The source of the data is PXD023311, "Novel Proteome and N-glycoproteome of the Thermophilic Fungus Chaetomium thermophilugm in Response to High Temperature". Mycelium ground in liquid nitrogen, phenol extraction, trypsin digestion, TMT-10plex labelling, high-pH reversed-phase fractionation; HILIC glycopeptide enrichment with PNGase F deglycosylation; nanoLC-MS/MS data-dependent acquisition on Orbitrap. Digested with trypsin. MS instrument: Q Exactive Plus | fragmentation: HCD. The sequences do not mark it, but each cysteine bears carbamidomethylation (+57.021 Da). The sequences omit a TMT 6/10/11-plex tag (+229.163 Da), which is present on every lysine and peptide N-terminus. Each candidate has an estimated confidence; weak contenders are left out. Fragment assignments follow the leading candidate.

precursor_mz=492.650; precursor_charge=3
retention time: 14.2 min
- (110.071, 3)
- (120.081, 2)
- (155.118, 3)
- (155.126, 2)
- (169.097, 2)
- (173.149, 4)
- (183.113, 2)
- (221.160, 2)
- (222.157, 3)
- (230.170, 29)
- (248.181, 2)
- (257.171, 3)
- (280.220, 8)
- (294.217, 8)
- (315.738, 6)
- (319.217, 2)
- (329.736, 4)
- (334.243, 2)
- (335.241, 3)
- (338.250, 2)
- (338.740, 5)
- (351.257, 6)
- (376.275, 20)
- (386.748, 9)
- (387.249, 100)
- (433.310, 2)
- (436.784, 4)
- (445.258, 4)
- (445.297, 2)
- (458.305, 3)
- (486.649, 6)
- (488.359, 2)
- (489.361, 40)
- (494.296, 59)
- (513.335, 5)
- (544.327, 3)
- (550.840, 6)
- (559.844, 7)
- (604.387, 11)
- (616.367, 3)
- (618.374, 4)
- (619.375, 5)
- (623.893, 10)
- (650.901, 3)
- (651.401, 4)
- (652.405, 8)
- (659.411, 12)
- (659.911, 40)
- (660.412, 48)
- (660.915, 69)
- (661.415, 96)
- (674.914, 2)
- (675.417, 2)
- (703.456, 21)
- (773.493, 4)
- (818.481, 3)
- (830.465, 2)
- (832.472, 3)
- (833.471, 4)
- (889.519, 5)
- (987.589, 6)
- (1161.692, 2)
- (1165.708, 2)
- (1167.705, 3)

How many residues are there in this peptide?
Its length is 7 residues.

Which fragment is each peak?
387.249 [b3^2+]; 494.296 [b5^2+]; 489.361 [y2]; 230.170 [intact tag]; 703.456 [y4]; 376.275 [y1]; 604.387 [y3]; 294.217 [b1^2+]; 550.840 [b6^2+]; 486.649 [precursor-18^3+]; 987.589 [b5]; 889.519 [y6]; 436.784 [b4^2+]; 329.736 [b2^2+]; 773.493 [b3]; 818.481 [y5]

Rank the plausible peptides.
KADVDLK, 99%

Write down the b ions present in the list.
b1, b2, b3, b4, b5 and b6.

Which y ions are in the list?
y1, y2, y3, y4, y5 and y6.

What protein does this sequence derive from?
Putative ribosomal protein (CTHT_0026460, G0S6J7, Chaetomium thermophilum), residues 49 to 55.

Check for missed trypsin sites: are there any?
The missed-cleavage count is 1, with no cut after K1.